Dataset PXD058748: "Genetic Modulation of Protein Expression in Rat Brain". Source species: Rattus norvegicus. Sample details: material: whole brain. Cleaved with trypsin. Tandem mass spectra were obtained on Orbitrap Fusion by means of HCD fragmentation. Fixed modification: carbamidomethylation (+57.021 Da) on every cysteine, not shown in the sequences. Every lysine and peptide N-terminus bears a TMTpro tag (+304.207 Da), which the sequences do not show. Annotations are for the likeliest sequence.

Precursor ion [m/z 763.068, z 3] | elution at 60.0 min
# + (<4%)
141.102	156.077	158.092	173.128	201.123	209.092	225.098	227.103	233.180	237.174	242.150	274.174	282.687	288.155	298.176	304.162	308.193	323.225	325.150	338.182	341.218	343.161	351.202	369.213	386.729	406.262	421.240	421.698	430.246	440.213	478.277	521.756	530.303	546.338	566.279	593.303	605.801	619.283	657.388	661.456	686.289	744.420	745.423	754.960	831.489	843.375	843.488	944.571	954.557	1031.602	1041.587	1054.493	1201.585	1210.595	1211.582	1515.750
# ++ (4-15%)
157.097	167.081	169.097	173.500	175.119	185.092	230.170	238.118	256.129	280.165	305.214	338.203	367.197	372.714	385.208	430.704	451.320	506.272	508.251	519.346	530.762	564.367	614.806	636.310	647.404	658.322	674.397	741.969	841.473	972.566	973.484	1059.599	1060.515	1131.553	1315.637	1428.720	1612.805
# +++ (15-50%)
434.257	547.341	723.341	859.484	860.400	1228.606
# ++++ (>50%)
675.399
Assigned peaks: 175.119 y1 +R, 304.162 y2 +E, 508.251 y4 +GF, 636.310 y5 +Q, 723.341 y6 +S, 860.400 y7 +H, 430.704 y7++, 973.484 y8 +L, 1060.515 y9 +S, 530.762 y9++, 1131.553 y10 +A, 566.279 y10++, 1228.606 y11 +P, 614.806 y11++, 1315.637 y12 +S, 658.322 y12++, 1428.720 y13 +L, 1515.750 y14 +S, 1612.805 y15 +P, 434.257 b1 +E, 547.341 b2 +L, 675.399 b3 +Q, 859.484 b5 +PS, 972.566 b6 +L, 1059.599 b7 +S, 158.092 y1-NH3, 619.283 y5-NH3, 843.375 y7-NH3, 421.698 y7-H2O++, 521.756 y9-H2O++, 1210.595 y11-H2O, 1211.582 y11-NH3, 605.801 y11-H2O++, 657.388 b3-H2O, 841.473 b5-H2O, 954.557 b6-H2O, 1041.587 b7-H2O, 406.262 a1, 519.346 a2, 647.404 a3, 831.489 a5, 944.571 a6, 1031.602 a7, 141.102 internal PA-CO, 157.097 internal PS-CO, 167.081 internal PS-H2O, 169.097 internal PA, 173.128 internal SL-CO, 185.092 internal PS, 201.123 internal SL, 225.098 internal HS, 238.118 internal SPA-H2O, 242.150 internal LQ, 256.129 internal SPA, 280.165 internal PSL-H2O, 288.155 internal SLS, 298.176 internal PSL, 338.182 internal SLH, 343.161 internal SPAS, 369.213 internal LSPA, 385.208 internal PSLS, 506.272 internal PASLH, 593.303 internal PASLHS, 305.214 cleaved tag
Peptide: ELQPSLSPASLHSQGFER (0.99)
Mods: only the fixed ones
Molecular formula: C94[13C]7H160N26[15N]2O32
Intensity explained: 82%